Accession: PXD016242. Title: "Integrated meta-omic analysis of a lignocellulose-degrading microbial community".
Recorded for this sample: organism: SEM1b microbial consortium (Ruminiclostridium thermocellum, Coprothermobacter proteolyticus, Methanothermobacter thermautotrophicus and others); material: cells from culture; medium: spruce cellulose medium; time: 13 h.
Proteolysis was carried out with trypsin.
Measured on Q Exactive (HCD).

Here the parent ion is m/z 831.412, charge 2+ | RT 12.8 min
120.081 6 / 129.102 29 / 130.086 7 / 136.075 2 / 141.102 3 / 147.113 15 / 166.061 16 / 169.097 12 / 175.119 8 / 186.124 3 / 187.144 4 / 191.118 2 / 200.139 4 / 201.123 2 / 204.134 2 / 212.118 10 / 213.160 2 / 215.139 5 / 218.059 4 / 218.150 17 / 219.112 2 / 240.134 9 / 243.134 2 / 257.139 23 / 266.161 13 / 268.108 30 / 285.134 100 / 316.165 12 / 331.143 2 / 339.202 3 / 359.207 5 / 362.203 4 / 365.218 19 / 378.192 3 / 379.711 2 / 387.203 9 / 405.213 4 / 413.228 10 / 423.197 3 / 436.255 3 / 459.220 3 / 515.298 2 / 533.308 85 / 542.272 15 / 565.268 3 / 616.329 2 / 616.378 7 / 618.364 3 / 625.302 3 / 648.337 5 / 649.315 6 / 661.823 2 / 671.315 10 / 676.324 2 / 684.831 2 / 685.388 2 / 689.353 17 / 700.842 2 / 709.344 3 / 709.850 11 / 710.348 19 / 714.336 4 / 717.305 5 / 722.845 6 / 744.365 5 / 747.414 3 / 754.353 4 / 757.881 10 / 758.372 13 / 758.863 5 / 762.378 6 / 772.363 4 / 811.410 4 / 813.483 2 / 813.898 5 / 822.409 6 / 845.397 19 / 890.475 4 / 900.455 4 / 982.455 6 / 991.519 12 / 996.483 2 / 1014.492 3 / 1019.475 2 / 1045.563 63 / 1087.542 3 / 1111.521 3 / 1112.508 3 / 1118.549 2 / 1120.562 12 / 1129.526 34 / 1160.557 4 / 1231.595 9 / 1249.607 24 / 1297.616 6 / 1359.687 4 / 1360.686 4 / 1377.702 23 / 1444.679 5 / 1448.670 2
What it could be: {"FHKEETKNDPAFAK": "probable, 90%"}
Modifications: none
Calculated mass: 1660.8209 Da
Explained intensity: 67%
Cleavages seen: 13 of 13
Assignments:
120.08 imm. F
129.10 y(1)-H2O
130.09 y(1)-NH3
141.10 PA-CO internal
147.11 y(1)
169.10 PA internal
191.12 AF-CO internal
200.14 y(2)-H2O
201.12 y(2)-NH3
218.15 y(2)
219.11 AF internal
257.14 a(2)
266.16 HK internal
285.13 b(2)
316.17 PAF internal
365.22 y(3)
387.20 PAFA internal
413.23 b(3)
436.26 y(4)
459.22 TKND internal
533.31 y(5)
542.27 b(4)
565.27 b(9)(2+)
625.30 y(11)(2+)
648.34 y(6)
649.32 b(11)(2+)
671.32 b(5)
689.35 y(12)(2+)
714.34 b(12)-NH3(2+)
722.85 b(12)(2+)
744.37 y(7)-H2O
754.35 b(6)-H2O
757.88 y(13)(2+)
762.38 y(7)
772.36 b(6)
822.41 precursor-H2O(2+)
890.48 y(8)
900.46 b(7)
991.52 y(9)
996.48 b(8)-H2O
1014.49 b(8)
1111.52 b(9)-H2O
1112.51 b(9)-NH3
1120.56 y(10)
1129.53 b(9)
1231.60 y(11)-H2O
1249.61 y(11)
1297.62 b(11)
1359.69 y(12)-H2O
1360.69 y(12)-H2O iso1
1377.70 y(12)
1444.68 b(12)